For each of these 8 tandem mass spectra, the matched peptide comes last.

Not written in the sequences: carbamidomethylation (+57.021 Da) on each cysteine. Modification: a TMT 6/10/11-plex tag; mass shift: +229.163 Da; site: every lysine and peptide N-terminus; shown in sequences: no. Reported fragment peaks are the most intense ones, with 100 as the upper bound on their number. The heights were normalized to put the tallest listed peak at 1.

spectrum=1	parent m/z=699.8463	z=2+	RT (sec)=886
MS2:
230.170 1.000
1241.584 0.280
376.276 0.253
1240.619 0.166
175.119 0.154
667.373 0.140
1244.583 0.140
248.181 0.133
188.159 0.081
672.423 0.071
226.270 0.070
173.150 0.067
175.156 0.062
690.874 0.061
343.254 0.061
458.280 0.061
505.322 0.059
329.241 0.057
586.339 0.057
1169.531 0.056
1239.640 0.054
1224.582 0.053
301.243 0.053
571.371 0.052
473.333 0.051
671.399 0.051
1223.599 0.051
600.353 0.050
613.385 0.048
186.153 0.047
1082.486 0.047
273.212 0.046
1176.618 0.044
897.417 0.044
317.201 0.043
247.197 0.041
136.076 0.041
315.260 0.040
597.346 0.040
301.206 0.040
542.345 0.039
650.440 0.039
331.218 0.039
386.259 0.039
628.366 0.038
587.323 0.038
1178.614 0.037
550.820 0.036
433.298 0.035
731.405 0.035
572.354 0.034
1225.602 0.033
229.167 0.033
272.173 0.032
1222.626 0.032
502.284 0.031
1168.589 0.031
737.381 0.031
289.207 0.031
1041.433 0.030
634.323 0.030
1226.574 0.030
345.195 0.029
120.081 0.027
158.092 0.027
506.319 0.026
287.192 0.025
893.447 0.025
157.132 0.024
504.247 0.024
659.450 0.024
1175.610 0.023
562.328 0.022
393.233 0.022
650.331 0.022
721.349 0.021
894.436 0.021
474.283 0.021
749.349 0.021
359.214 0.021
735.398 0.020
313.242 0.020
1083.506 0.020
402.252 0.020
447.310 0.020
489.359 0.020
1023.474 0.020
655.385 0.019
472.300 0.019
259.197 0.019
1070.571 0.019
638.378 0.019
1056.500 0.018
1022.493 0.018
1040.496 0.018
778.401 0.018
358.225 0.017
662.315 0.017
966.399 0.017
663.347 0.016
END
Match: SGQCSGCGK - probable, 90%
Molecular formula: C49[13C]8H97N15[15N]2O19S2
Calculated monoisotopic mass: 1397.6797 Da
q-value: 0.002
Protein: Mitochondrial ribonuclease P catalytic subunit (PRORP, O15091)
Precursor neutral mass: 1397.678 Da
Fragment ions: 376.276 (y_1) | 433.298 (y_2) | 737.381 (y_5) | 897.417 (y_6) | 1082.486 (y_8) | 317.201 (b_1) | 502.284 (b_3) | 662.315 (b_4) | 749.349 (b_5) | 966.399 (b_7) | 289.207 (a_1) | 474.283 (a_3) | 634.323 (a_4) | 721.349 (a_5) | 230.170 (tag ion)

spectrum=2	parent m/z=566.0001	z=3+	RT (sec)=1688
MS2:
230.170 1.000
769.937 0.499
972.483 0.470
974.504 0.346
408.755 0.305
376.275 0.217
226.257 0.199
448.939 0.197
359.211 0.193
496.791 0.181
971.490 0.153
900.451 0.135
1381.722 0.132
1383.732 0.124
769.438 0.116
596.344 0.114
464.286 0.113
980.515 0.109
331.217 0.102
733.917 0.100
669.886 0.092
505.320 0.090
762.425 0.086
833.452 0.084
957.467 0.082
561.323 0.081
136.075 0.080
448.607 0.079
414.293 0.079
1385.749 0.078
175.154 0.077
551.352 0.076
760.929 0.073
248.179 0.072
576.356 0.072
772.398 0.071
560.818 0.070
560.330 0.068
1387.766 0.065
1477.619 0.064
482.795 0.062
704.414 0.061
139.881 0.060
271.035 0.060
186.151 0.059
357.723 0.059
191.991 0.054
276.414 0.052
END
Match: EKFEQAEK - secure, 99%
Molecular formula: C68[13C]12H129N14[15N]3O22
Calculated monoisotopic mass: 1694.9812 Da
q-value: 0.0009
Protein: Kinesin-like protein KIF14 (KIF14, Q15058)
Precursor neutral mass: 1694.978 Da
Fragment ions: 376.275 (y_1) | 505.320 (y_2) | 576.356 (y_3) | 704.414 (y_4) | 833.452 (y_5) | 980.515 (y_6) | 359.211 (b_1) | 496.791 (b_4^2) | 560.818 (b_5^2) | 596.344 (b_6^2) | 331.217 (a_1) | 560.330 (p-17^3) | 230.170 (tag ion) | 561.323 (b_5^2 isotope)

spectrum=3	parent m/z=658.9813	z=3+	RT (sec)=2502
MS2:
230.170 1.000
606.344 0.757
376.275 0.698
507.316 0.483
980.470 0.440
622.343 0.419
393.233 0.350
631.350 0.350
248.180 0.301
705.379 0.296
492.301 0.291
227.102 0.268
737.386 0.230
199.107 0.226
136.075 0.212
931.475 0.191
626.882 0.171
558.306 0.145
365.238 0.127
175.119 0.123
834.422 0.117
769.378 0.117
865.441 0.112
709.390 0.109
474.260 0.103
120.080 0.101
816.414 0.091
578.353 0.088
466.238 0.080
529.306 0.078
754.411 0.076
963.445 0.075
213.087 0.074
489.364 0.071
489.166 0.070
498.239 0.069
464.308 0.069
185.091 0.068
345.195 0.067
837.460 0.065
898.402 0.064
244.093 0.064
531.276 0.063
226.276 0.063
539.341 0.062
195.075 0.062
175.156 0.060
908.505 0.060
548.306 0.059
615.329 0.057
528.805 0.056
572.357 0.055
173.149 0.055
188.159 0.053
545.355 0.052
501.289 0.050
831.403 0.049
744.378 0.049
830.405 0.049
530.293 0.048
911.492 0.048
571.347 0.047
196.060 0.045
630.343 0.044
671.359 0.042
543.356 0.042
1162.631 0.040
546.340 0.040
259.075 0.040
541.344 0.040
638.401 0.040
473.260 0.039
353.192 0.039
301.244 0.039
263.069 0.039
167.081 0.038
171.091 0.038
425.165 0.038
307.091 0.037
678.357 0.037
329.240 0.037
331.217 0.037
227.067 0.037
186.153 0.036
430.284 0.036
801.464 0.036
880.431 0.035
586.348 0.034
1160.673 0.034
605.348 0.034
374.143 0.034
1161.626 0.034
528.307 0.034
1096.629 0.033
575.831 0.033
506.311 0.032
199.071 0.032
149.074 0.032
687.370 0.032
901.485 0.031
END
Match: YVNMQDPEM[Oxidation]DMK - secure, 99%
Molecular formula: C78[13C]8H137N17[15N]2O27S3
Calculated monoisotopic mass: 1973.9303 Da
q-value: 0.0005
Protein: NADH dehydrogenase [ubiquinone] iron-sulfur protein 8, mitochondrial (NDUFS8, O00217)
Precursor neutral mass: 1973.922 Da
Fragment ions: 376.275 (y_1) | 507.316 (y_2) | 622.343 (y_3) | 769.378 (y_4) | 498.239 (y_6^2) | 393.233 (b_1) | 492.301 (b_2) | 606.344 (b_3) | 737.386 (b_4) | 865.441 (b_5) | 980.470 (b_6) | 705.379 (y_4-64) | 834.422 (y_5-64) | 931.475 (y_6-64) | 466.238 (y_6-64^2) | 963.445 (b_6-17) | 365.238 (a_1) | 464.308 (a_2) | 578.353 (a_3) | 709.390 (a_4) | 489.166 (int DPEM[Oxidation]) | 136.075 (Imm-Y) | 230.170 (tag ion)

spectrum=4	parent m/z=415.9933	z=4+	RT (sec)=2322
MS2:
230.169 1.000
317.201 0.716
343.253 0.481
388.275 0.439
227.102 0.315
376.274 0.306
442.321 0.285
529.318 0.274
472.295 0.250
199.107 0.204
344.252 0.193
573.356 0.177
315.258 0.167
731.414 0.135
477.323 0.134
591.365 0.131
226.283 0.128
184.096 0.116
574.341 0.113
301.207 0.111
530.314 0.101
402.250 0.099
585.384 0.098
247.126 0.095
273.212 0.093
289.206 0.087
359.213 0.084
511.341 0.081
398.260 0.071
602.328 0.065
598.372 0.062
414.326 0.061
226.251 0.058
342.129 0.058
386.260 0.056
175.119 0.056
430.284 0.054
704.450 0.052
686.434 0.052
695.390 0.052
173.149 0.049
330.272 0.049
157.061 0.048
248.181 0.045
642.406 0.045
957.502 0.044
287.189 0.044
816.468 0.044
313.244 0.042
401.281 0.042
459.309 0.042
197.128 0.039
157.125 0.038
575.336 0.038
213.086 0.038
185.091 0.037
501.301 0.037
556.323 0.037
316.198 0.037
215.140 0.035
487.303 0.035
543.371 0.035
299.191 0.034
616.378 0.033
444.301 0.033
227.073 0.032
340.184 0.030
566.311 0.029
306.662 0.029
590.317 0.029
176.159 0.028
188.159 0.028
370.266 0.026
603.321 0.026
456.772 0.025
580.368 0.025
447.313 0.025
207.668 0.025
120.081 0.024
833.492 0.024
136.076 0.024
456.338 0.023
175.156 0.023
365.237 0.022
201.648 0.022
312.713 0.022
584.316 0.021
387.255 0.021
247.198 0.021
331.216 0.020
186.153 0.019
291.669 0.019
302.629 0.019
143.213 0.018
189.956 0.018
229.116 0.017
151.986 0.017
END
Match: LVSSDPEINTK - secure, 99%
Molecular formula: C67[13C]8H127N15[15N]2O24
Calculated monoisotopic mass: 1659.9449 Da
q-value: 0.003
Protein: Nuclear migration protein nudC (NUDC, Q9Y266)
Precursor neutral mass: 1659.944 Da
Fragment ions: 376.274 (y_1) | 477.323 (y_2) | 591.365 (y_3) | 704.450 (y_4) | 833.492 (y_5) | 343.253 (b_1) | 442.321 (b_2) | 616.378 (b_4) | 731.414 (b_5) | 957.502 (b_7) | 459.309 (y_2-18) | 573.356 (y_3-18) | 574.341 (y_3-17) | 686.434 (y_4-18) | 816.468 (y_5-17) | 456.772 (y_6-18^2) | 511.341 (b_3-18) | 598.372 (b_4-18) | 315.258 (a_1) | 414.326 (a_2) | 340.184 (int PEI) | 342.129 (int DPE) | 230.169 (tag ion)

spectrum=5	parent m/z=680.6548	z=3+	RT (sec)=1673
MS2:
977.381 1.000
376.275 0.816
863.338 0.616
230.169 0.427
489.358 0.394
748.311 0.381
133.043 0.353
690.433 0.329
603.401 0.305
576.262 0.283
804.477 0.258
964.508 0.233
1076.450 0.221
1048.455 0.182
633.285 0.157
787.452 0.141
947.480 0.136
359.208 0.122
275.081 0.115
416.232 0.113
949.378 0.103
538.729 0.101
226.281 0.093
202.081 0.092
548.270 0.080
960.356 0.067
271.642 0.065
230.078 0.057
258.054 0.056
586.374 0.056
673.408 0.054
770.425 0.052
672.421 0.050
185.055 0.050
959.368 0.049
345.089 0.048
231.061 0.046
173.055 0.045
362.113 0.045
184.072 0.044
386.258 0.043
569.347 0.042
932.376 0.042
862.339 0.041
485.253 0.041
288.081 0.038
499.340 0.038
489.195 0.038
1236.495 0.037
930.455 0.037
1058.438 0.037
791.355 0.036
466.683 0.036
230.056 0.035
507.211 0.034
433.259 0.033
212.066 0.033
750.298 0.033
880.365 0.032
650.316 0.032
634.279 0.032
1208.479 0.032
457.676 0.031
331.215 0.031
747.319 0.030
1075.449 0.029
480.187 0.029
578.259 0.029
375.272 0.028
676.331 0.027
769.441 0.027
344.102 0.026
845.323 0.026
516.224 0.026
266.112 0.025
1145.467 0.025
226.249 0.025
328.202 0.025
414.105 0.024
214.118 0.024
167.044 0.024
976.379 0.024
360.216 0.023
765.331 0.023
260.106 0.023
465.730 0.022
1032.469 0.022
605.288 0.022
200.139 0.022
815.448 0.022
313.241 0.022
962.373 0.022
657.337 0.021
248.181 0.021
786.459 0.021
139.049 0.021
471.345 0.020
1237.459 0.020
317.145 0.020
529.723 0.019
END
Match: EGCGDDNVCNSNLK - secure, 99%
Molecular formula: C75[13C]8H136N22[15N]2O31S2
Calculated monoisotopic mass: 2038.9454 Da
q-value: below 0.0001
Protein: Integrin alpha-6 (ITGA6, P23229)
Precursor neutral mass: 2038.943 Da
Fragment ions: 376.275 (y_1) | 489.358 (y_2) | 603.401 (y_3) | 690.433 (y_4) | 804.477 (y_5) | 964.508 (y_6) | 359.208 (b_1) | 416.232 (b_2) | 576.262 (b_3) | 633.285 (b_4) | 748.311 (b_5) | 863.338 (b_6) | 977.381 (b_7) | 1076.450 (b_8) | 471.345 (y_2-18) | 586.374 (y_3-17) | 672.421 (y_4-18) | 673.408 (y_4-17) | 786.459 (y_5-18) | 787.452 (y_5-17) | 947.480 (y_6-17) | 845.323 (b_6-18) | 959.368 (b_7-18) | 960.356 (b_7-17) | 1058.438 (b_8-18) | 331.215 (a_1) | 548.270 (a_3) | 605.288 (a_4) | 1048.455 (a_8) | 173.055 (int GD) | 184.072 (int NS-18) | 202.081 (int NS) | 214.118 (int NV) | 230.078 (int DN) | 231.061 (int DD) | 260.106 (int VC) | 275.081 (int CN) | 288.081 (int GDD) | 344.102 (int CNS-18) | 362.113 (int CNS) | 133.043 (Imm-C(cam)) | 230.169 (tag ion)

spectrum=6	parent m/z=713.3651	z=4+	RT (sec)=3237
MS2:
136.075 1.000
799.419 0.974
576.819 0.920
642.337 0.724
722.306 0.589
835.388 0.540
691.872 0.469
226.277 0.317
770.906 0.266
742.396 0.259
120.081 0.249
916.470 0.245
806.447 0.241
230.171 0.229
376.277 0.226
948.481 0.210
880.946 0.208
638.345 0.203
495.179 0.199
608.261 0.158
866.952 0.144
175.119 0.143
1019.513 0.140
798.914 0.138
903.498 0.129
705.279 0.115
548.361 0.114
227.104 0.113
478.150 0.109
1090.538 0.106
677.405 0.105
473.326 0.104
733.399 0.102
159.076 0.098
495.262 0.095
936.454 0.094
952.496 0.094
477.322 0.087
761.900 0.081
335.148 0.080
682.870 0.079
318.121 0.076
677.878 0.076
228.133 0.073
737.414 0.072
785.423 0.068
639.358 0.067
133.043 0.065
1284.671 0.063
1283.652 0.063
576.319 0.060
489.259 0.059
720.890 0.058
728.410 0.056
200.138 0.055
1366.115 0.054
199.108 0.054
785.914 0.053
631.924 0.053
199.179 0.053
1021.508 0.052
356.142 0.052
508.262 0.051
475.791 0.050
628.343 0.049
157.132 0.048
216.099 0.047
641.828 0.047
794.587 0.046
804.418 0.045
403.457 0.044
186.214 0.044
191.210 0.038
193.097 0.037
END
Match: AKYESDMVTGGYAALINLCCR - secure, 99%
Molecular formula: C117[13C]8H202N30[15N]2O37S3
Calculated monoisotopic mass: 2849.4280 Da
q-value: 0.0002
Protein: Leucine-rich PPR motif-containing protein, mitochondrial (LRPPRC, P42704)
Precursor neutral mass: 2849.431 Da
Fragment ions: 175.119 (y_1) | 335.148 (y_2) | 495.179 (y_3) | 608.261 (y_4) | 722.306 (y_5) | 835.388 (y_6) | 948.481 (y_7) | 1019.513 (y_8) | 1090.538 (y_9) | 475.791 (b_4^2) | 576.819 (b_6^2) | 1283.652 (b_7) | 642.337 (b_7^2) | 691.872 (b_8^2) | 742.396 (b_9^2) | 770.906 (b_10^2) | 799.419 (b_11^2) | 880.946 (b_12^2) | 916.470 (b_13^2) | 318.121 (y_2-17) | 478.150 (y_3-17) | 705.279 (y_5-17) | 682.870 (b_8-18^2) | 733.399 (b_9-18^2) | 761.900 (b_10-18^2) | 159.076 (int TG) | 200.138 (int IN-28) | 216.099 (int TGG) | 228.133 (int IN) | 133.043 (Imm-C(cam)) | 136.075 (Imm-Y) | 230.171 (tag ion)

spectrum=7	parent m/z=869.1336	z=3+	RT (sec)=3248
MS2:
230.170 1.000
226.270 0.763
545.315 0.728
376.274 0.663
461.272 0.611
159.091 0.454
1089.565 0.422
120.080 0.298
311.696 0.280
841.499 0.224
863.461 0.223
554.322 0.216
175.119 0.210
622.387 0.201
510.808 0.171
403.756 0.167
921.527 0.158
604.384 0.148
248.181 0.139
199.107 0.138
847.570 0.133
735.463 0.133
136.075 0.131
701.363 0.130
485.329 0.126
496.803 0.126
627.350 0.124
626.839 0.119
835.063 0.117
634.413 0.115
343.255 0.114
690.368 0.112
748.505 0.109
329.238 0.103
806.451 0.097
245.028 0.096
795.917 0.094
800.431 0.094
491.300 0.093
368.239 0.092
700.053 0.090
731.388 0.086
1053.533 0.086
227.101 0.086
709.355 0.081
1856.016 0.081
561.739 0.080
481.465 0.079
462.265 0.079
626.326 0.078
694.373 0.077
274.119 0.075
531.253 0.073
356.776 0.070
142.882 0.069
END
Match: VGVHIADVSYFVPEGSDLDK - secure, 99%
Molecular formula: C113[13C]8H187N25[15N]2O36
Calculated monoisotopic mass: 2604.3841 Da
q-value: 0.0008
Protein: DIS3-like exonuclease 2 (DIS3L2, Q8IYB7)
Precursor neutral mass: 2604.379 Da
Fragment ions: 376.274 (y_1) | 491.300 (y_2) | 604.384 (y_3) | 806.451 (y_5) | 863.461 (y_6) | 1089.565 (y_8) | 329.238 (b_1) | 485.329 (b_3) | 622.387 (b_4) | 311.696 (b_4^2) | 735.463 (b_5) | 368.239 (b_5^2) | 403.756 (b_6^2) | 921.527 (b_7) | 461.272 (b_7^2) | 510.808 (b_8^2) | 554.322 (b_9^2) | 545.315 (b_9-18^2) | 626.839 (b_10-18^2) | 199.107 (int PE-28) | 227.101 (int PE) | 120.080 (Imm-F) | 136.075 (Imm-Y) | 230.170 (tag ion)

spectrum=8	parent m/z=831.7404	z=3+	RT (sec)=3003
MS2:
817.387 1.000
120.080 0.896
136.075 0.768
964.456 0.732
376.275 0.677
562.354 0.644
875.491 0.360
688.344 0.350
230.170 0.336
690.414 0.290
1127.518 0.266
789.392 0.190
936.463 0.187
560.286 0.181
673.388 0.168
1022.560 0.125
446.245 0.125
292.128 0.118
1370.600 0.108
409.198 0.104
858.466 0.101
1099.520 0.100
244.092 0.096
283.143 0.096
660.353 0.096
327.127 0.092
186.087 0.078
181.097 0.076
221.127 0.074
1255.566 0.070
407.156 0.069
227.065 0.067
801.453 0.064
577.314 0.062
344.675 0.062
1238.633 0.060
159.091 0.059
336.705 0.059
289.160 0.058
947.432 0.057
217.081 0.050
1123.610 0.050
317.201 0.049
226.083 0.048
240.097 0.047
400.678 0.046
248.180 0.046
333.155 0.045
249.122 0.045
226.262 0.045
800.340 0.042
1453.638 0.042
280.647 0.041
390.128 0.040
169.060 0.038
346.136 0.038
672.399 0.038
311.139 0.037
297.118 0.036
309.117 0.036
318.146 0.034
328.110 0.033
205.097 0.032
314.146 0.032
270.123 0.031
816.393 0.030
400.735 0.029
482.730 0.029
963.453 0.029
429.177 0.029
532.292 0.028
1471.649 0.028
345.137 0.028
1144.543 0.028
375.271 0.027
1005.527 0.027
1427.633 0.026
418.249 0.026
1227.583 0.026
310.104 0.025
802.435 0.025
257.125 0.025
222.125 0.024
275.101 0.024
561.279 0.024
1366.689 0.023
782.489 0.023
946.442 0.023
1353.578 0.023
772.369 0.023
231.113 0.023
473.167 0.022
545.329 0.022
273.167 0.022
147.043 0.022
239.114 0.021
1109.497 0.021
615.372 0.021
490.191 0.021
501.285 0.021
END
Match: SENQEFYQDTFGQQWK - secure, 99%
Molecular formula: C107[13C]8H163N25[15N]2O35
Calculated monoisotopic mass: 2492.2014 Da
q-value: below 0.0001
Protein: Heterogeneous nuclear ribonucleoprotein Q (SYNCRIP, O60506)
Precursor neutral mass: 2492.199 Da
Fragment ions: 376.275 (y_1) | 562.354 (y_2) | 690.414 (y_3) | 875.491 (y_5) | 1022.560 (y_6) | 1123.610 (y_7) | 1238.633 (y_8) | 1366.689 (y_9) | 317.201 (b_1) | 446.245 (b_2) | 560.286 (b_3) | 688.344 (b_4) | 817.387 (b_5) | 964.456 (b_6) | 1127.518 (b_7) | 1255.566 (b_8) | 1370.600 (b_9) | 1471.649 (b_10) | 545.329 (y_2-17) | 273.167 (y_2-17^2) | 672.399 (y_3-18) | 673.388 (y_3-17) | 858.466 (y_5-17) | 1005.527 (y_6-17) | 946.442 (b_6-18) | 947.432 (b_6-17) | 1109.497 (b_7-18) | 1353.578 (b_9-17) | 1453.638 (b_10-18) | 418.249 (a_2) | 532.292 (a_3) | 660.353 (a_4) | 789.392 (a_5) | 936.463 (a_6) | 1099.520 (a_7) | 1227.583 (a_8) | 186.087 (int GQ) | 205.097 (int FG) | 217.081 (int DT) | 221.127 (int TF-28) | 226.083 (int EN-18) | 231.113 (int TF-18) | 244.092 (int EN) | 249.122 (int TF) | 257.125 (int QQ) | 283.143 (int FY-28) | 292.128 (int YQ) | 311.139 (int FY) | 314.146 (int GQQ) | 327.127 (int QDT-18) | 333.155 (int FGQ) | 345.137 (int QDT) | 407.156 (int YQD) | 120.080 (Imm-F) | 136.075 (Imm-Y) | 159.091 (Imm-W) | 230.170 (tag ion)

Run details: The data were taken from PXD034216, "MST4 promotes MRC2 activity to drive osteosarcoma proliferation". The sample analysed here came from Homo sapiens. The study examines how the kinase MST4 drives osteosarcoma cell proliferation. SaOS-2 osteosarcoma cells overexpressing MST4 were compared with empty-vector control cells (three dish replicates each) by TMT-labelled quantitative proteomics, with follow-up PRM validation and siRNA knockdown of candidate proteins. Sample details: strain: SaOS-2; material: osteosarcoma cells; tmt mix: MST4 overexpression and empty vector control, three replicates each. Protease used: trypsin. Recorded with HCD fragmentation (instrument: Orbitrap Fusion).